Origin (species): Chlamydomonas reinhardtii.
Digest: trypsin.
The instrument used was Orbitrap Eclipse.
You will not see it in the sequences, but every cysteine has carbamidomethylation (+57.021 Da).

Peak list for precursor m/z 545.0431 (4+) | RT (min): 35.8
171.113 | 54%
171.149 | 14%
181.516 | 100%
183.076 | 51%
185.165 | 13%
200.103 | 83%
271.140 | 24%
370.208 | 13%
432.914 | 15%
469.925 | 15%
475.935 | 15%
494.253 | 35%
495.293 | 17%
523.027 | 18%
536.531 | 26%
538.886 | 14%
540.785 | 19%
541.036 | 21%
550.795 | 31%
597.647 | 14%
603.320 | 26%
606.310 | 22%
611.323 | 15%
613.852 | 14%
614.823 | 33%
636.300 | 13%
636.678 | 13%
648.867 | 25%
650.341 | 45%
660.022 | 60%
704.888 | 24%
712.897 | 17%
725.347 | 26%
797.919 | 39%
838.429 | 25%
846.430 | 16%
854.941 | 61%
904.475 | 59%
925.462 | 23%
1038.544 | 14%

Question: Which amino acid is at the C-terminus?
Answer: K (lysine).

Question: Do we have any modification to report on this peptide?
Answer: Nope.

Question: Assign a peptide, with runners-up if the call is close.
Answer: AQAVVNGEIKEISLDDYKGK
Posterior probability: 99%
Runners-up: n/a

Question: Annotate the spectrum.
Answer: int. AV = 171.113; b2-NH3 = 183.076; b2 = 200.103; b3 = 271.140; b4 = 370.208; y4 = 495.293; precursor-NH3++++ = 540.785; precursor-NH3++++ M+1 = 541.036; y16+++ = 603.320; y18+++ = 660.022; y12++ = 704.888; y6 = 725.347; y14++ = 797.919; y7 = 838.429; y15-NH3++ = 846.430; y15++ = 854.941; y16++ = 904.475; y8 = 925.462; y9 = 1038.544

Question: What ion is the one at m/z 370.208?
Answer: Ion b4 is the peak at m/z 370.208: the first 4 residues (AQAV), charge 1+.

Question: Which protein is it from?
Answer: Peroxiredoxin (CHLRE_02g114600v5, A8I2V3), residues 14 to 33.

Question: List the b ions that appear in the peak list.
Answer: b2, b3 and b4.

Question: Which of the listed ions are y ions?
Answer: y4, y6, y7, y8, y9, y12, y14, y15, y16 and y18.